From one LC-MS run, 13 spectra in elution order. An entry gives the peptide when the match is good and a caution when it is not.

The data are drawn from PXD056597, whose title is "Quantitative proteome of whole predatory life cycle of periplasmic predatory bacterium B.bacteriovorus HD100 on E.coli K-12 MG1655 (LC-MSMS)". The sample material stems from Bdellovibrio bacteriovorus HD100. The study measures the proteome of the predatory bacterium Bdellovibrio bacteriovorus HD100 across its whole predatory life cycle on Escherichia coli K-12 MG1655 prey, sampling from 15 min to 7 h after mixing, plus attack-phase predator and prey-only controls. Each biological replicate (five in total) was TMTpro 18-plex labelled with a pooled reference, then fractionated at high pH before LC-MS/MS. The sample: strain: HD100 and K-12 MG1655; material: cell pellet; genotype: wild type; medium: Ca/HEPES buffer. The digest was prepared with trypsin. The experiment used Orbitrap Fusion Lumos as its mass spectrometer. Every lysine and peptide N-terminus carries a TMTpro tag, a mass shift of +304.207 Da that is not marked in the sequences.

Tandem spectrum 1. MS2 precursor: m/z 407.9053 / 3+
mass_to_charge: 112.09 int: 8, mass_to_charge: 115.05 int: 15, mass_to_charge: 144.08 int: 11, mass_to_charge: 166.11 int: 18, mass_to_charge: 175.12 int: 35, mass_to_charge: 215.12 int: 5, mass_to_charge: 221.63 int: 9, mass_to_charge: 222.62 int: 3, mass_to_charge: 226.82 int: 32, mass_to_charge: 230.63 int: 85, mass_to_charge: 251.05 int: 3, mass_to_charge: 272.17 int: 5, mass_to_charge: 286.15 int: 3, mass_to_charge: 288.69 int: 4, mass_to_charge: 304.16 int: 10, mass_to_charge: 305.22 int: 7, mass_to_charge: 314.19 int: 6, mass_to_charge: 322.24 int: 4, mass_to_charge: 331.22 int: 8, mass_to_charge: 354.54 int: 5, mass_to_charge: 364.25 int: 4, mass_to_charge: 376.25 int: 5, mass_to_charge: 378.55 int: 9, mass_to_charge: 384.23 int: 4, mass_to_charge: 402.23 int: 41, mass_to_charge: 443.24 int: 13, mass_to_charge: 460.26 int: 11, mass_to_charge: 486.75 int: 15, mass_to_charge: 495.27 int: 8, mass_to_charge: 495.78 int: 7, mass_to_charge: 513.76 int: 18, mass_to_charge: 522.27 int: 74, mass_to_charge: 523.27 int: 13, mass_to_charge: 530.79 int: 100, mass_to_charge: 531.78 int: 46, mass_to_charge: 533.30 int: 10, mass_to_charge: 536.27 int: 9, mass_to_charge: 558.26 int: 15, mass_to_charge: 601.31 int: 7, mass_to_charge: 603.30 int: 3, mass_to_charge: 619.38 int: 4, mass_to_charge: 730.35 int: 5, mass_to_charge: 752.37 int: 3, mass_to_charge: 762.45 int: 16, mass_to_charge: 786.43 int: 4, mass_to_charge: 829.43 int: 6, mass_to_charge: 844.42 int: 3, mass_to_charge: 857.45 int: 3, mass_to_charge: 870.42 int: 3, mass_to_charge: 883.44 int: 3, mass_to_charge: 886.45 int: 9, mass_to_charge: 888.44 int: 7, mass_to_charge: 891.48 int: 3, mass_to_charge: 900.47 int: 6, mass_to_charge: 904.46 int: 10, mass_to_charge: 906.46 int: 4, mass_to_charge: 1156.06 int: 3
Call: none found

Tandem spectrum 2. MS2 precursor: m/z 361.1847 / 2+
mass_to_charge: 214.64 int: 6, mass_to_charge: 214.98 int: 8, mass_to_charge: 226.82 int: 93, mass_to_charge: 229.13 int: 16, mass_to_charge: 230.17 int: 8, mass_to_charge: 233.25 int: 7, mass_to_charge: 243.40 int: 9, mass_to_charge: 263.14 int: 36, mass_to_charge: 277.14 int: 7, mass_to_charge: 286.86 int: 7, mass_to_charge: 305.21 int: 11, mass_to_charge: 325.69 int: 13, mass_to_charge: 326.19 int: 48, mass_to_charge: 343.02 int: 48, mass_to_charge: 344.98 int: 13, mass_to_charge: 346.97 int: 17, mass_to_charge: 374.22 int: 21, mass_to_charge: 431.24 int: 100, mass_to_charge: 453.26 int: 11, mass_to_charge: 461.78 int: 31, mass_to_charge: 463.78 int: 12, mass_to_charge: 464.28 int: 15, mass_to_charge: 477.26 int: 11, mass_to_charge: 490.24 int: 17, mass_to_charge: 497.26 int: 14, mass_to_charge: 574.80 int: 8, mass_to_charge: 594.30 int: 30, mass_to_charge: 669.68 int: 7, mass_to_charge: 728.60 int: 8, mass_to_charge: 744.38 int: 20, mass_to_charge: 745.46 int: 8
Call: no reliable match

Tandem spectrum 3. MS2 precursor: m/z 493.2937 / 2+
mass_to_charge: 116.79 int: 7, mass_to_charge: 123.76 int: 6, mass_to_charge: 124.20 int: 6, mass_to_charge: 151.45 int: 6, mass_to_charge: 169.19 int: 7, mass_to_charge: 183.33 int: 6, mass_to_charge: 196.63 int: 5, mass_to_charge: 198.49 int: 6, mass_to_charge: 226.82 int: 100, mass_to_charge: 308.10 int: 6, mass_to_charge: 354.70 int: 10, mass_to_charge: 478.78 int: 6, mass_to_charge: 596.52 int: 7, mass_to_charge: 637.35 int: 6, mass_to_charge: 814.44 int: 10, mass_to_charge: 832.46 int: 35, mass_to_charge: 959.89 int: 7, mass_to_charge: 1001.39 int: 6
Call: unidentified

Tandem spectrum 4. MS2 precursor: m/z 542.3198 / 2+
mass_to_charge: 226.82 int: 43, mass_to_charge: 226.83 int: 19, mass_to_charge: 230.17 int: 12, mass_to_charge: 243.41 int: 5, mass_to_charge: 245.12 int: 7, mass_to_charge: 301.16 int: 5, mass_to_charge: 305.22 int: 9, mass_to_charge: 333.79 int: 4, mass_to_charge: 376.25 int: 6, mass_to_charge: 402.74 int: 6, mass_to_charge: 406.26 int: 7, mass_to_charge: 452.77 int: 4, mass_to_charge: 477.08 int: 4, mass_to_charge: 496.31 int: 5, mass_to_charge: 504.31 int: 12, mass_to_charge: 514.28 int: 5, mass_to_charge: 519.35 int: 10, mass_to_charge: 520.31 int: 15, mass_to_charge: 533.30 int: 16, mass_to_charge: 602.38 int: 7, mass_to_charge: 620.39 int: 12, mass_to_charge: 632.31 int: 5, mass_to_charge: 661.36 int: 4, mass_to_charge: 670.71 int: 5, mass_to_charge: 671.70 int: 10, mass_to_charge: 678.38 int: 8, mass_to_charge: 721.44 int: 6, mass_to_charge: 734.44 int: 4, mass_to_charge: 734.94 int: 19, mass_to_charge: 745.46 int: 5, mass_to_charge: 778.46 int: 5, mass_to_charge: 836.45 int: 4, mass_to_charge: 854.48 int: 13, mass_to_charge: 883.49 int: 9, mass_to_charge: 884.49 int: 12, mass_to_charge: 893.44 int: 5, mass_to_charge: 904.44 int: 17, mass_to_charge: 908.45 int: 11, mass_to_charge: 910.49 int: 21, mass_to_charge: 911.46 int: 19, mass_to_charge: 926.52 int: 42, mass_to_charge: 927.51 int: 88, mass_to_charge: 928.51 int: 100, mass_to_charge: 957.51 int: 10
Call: TLTTTSR
Match confidence: low, 45%
Runners-up: another sequence or form (low, 55%)
Peak identities:
245.12 y2-NH3
305.22 whole tag
406.26 b1
519.35 b2
602.38 b3-H2O
620.39 b3
661.36 y6-NH3
678.38 y6
721.44 b4

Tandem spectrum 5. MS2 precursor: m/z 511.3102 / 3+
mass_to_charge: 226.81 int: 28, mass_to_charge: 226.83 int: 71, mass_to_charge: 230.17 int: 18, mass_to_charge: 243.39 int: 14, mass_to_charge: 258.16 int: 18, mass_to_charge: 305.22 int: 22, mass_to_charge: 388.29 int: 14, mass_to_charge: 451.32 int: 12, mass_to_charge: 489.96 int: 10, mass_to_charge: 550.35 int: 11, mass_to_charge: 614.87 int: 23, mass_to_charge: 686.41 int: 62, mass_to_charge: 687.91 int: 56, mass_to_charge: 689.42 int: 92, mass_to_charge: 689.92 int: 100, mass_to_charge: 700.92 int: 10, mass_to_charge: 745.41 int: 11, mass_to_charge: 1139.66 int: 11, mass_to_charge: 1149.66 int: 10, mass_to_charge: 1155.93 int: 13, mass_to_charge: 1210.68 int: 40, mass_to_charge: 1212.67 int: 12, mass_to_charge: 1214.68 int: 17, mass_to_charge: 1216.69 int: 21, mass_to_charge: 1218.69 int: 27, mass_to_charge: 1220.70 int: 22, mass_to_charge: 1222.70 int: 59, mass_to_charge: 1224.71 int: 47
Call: unassigned

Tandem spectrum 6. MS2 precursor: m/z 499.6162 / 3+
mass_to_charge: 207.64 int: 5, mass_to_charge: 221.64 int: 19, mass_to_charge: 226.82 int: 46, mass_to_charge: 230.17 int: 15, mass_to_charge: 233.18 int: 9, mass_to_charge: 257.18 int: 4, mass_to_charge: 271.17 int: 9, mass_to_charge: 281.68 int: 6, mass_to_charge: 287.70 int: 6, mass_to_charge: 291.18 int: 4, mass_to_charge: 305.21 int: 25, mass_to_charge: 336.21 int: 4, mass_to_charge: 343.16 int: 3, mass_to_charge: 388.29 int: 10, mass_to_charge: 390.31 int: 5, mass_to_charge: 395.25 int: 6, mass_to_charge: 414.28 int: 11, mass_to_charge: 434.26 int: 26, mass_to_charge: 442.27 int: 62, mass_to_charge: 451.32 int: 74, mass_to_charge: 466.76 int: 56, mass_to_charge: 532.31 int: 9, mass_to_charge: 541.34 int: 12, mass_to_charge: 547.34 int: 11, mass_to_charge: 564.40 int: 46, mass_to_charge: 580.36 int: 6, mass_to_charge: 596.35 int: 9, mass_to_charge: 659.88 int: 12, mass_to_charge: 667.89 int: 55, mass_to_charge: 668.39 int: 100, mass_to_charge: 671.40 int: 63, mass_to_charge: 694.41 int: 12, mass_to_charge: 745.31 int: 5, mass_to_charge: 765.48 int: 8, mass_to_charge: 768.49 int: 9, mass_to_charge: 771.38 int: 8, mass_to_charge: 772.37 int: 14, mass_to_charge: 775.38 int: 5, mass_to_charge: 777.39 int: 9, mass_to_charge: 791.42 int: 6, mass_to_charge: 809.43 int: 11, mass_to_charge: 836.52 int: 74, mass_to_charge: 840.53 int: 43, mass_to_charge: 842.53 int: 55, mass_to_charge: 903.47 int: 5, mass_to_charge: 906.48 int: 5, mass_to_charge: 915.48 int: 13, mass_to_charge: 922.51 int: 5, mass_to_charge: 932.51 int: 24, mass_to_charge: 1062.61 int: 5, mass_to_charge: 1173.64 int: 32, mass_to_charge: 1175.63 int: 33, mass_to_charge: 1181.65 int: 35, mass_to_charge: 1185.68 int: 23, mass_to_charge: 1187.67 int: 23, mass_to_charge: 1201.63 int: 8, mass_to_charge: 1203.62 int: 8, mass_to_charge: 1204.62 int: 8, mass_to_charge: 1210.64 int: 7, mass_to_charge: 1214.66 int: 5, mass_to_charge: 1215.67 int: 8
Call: HVFDGGEK
Match confidence: fairly high, 85%
Runners-up: another sequence or form (very low, 15%)
Precursor error: -0.8 ppm
Peak identities:
221.64 b1++
271.17 b2++
281.68 y2-H2O++
305.21 whole tag
414.28 a1
442.27 b1
451.32 y1
541.34 b2
580.36 y2
694.41 y4
791.42 y5-H2O
809.43 y5

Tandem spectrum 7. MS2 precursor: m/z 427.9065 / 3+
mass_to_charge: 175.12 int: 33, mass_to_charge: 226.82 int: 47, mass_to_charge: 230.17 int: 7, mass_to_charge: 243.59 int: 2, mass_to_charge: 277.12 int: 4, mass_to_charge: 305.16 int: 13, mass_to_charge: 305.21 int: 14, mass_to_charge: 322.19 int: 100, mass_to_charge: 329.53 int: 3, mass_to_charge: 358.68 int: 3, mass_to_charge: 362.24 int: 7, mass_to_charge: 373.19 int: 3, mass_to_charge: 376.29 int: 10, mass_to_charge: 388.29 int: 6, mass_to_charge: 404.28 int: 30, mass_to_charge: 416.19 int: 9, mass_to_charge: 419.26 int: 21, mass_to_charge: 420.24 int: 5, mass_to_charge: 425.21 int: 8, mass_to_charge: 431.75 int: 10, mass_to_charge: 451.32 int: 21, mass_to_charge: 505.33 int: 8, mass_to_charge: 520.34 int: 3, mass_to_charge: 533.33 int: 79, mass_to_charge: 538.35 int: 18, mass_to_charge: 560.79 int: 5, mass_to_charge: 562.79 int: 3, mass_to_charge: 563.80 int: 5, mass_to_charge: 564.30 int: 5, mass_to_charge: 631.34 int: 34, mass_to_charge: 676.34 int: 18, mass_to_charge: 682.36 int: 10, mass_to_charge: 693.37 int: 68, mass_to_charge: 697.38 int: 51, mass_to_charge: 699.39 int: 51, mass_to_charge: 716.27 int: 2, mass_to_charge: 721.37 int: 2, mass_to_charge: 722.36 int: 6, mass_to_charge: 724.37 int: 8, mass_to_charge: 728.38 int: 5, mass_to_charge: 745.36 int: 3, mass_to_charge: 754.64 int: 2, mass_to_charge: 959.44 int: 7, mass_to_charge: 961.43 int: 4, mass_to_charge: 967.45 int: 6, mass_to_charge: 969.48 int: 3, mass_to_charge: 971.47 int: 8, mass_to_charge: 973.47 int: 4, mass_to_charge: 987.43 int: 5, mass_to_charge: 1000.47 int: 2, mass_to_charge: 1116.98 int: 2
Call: none found

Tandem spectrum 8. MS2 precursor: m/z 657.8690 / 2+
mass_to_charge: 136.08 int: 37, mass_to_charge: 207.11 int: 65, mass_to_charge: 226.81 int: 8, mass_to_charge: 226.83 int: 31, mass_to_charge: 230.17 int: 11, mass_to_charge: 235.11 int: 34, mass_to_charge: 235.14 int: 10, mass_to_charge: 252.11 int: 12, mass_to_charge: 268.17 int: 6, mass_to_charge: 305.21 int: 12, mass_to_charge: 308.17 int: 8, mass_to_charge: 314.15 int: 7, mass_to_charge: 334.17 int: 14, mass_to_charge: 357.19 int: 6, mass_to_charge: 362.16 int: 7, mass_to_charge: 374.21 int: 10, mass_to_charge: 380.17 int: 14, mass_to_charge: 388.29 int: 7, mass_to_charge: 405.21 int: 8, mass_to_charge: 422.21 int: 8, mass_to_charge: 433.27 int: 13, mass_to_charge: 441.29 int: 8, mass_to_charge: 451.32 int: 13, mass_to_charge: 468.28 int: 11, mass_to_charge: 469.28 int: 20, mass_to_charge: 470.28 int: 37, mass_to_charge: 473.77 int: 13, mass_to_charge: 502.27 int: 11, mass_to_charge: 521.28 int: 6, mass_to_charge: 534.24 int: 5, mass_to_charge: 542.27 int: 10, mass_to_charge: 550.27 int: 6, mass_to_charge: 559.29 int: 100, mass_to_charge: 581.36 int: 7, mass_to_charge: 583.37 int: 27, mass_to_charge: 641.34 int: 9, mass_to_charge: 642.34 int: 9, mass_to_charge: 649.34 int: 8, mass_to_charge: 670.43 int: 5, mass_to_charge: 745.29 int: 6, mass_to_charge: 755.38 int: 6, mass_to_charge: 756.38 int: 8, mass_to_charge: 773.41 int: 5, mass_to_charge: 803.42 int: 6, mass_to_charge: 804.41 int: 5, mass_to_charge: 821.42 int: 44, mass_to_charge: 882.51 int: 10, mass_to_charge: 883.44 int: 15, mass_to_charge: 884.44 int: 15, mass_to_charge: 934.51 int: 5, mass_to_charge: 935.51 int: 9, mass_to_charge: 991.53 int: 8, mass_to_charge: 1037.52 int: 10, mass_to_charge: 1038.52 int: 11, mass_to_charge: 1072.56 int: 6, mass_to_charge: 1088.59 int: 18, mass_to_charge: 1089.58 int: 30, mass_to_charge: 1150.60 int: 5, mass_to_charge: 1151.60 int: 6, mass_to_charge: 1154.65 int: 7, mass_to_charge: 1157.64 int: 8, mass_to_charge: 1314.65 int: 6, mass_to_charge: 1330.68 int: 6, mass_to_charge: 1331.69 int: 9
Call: unidentified

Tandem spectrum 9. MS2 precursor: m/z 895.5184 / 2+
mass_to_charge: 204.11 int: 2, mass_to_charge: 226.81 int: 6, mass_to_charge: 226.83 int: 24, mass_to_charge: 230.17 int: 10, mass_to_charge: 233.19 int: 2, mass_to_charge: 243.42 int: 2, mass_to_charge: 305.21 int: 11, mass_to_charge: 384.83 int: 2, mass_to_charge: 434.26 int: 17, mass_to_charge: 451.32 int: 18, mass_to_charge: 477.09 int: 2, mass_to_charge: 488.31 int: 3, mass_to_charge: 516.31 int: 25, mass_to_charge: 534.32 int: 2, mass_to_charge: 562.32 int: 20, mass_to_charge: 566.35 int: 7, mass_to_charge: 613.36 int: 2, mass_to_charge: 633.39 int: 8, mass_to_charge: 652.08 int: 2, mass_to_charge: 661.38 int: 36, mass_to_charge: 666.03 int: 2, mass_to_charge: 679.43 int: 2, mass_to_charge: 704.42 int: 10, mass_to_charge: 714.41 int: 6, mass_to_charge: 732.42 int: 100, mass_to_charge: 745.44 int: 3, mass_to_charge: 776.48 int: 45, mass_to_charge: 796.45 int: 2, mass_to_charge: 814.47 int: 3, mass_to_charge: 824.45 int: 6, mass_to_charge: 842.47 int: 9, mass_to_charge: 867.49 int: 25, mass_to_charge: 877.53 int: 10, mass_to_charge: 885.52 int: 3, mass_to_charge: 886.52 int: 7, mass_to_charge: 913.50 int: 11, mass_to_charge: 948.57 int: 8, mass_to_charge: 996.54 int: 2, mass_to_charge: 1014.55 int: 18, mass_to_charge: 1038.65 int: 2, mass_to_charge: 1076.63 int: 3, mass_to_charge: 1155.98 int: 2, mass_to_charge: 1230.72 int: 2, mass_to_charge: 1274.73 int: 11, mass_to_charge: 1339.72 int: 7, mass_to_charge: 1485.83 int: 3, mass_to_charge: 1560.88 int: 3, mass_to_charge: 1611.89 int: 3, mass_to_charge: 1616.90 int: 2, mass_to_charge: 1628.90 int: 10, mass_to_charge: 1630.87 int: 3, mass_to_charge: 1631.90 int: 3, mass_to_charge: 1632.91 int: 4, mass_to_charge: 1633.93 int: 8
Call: unassigned

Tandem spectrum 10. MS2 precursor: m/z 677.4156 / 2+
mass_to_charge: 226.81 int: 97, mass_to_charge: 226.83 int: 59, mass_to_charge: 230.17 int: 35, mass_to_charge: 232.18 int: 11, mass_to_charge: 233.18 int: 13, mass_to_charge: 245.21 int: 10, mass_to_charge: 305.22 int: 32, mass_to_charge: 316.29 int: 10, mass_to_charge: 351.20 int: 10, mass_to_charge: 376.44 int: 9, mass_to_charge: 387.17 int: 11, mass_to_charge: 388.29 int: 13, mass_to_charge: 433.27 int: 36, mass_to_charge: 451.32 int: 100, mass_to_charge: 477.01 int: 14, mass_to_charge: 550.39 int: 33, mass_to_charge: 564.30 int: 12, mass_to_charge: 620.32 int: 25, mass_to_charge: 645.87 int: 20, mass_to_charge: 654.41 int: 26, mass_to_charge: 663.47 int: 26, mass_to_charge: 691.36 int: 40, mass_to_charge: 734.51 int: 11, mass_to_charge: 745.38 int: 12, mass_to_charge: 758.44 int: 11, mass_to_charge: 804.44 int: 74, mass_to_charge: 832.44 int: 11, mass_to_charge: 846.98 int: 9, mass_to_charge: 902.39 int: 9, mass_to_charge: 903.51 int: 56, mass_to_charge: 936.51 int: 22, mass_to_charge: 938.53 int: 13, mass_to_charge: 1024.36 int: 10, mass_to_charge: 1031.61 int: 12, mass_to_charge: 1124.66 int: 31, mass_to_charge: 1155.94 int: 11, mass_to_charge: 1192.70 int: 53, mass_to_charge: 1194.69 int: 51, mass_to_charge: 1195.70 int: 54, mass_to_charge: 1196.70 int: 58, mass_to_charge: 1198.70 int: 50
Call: DAEALVK
Match confidence: low, 45%
Runners-up: another sequence or form (low, 55%)
Peak identities:
305.22 whole tag
451.32 y1
550.39 y2
620.32 b3
663.47 y3
691.36 b4
734.51 y4
804.44 b5
903.51 b6

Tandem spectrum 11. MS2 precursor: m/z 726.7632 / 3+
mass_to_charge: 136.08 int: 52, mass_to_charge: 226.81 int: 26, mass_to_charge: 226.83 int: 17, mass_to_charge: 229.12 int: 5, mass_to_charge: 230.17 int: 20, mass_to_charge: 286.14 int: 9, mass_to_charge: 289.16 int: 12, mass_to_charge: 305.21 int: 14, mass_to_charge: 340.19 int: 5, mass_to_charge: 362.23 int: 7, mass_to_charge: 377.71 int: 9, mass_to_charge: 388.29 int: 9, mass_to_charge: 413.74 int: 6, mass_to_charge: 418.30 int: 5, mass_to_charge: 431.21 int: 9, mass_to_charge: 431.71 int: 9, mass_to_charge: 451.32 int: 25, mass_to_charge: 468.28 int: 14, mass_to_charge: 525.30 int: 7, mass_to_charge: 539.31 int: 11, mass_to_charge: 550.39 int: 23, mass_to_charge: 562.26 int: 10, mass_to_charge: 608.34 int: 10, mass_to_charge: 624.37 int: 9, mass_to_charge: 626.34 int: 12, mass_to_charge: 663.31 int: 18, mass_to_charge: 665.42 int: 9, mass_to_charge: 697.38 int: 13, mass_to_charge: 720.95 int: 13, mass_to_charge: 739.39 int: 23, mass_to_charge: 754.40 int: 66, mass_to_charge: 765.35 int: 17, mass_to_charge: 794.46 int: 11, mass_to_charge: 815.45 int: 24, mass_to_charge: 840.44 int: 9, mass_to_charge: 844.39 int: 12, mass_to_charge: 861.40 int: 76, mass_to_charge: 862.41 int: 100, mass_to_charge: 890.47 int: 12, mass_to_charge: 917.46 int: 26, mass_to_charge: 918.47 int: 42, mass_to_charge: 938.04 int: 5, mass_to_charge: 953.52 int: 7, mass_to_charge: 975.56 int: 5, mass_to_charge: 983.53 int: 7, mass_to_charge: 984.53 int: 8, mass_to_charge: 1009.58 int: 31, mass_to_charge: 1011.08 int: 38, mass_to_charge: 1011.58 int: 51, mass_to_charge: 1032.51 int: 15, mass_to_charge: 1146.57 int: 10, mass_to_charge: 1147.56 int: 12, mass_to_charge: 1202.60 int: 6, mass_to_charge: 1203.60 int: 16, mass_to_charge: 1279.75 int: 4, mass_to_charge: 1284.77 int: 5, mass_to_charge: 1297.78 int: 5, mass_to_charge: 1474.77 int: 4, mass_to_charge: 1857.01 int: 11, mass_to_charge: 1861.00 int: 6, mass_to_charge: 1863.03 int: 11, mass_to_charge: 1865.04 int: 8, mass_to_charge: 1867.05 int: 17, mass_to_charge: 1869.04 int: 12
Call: unassigned

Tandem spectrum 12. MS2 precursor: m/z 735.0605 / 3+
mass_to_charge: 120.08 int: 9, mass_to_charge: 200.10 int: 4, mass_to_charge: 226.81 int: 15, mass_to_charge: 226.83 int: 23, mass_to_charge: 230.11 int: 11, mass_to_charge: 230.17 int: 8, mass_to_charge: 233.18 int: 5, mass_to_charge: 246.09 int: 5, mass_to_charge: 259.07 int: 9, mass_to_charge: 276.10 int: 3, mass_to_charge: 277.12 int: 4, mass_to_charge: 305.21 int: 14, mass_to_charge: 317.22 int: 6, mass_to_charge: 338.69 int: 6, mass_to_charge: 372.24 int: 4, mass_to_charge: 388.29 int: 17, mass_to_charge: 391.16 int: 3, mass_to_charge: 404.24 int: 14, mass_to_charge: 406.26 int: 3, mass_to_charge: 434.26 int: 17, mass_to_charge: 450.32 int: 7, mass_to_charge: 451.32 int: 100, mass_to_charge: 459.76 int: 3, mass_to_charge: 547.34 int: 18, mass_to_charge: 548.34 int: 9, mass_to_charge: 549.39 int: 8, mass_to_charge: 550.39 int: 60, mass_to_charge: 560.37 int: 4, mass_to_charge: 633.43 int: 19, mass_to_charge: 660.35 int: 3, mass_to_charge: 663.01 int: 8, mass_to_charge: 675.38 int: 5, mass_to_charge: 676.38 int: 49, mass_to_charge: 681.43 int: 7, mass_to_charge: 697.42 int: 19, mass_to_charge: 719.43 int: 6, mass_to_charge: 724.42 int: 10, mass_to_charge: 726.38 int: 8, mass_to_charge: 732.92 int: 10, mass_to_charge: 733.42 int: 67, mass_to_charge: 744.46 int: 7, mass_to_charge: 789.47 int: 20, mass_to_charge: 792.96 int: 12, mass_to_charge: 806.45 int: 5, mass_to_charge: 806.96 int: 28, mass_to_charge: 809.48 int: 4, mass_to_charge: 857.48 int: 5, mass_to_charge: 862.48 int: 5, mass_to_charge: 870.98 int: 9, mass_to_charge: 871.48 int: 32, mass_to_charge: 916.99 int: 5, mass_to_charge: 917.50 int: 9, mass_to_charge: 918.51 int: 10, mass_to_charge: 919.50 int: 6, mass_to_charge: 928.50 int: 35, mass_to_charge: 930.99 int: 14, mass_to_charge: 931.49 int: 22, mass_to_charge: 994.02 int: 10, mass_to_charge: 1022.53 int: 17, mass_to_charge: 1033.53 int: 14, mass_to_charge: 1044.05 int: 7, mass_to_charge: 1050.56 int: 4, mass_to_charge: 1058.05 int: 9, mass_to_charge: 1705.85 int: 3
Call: no reliable match
Some peaks fit a peptide that may have been co-isolated: EIELEDKFENMGAQM[Oxidation]VK, 4+, precursor 735.65. Ions: y1 451.32, b2 547.34, y2 550.39, b3 676.38, y3 697.42, b4 789.47, b5 918.51, b6 1033.53

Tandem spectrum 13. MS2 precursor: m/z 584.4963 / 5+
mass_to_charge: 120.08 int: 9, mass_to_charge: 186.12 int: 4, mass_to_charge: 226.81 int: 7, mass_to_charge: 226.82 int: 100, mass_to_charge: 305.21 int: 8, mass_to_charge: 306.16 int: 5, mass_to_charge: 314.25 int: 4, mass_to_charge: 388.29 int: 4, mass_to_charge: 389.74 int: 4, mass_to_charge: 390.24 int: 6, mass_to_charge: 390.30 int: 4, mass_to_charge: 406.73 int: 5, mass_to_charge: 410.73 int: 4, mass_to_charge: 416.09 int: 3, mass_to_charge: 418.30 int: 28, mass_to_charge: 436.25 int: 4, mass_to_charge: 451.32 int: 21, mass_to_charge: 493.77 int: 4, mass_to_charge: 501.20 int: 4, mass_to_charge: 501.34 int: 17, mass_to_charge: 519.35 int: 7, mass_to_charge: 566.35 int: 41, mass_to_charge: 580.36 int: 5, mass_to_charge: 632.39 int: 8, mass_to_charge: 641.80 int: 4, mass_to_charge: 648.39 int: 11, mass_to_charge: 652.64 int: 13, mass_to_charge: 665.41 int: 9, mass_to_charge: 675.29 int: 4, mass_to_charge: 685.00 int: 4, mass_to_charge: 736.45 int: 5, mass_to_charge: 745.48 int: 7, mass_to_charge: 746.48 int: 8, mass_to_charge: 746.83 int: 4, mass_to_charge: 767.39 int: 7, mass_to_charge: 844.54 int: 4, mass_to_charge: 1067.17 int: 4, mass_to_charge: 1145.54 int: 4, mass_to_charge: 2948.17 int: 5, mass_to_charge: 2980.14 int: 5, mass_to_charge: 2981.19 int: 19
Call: not identified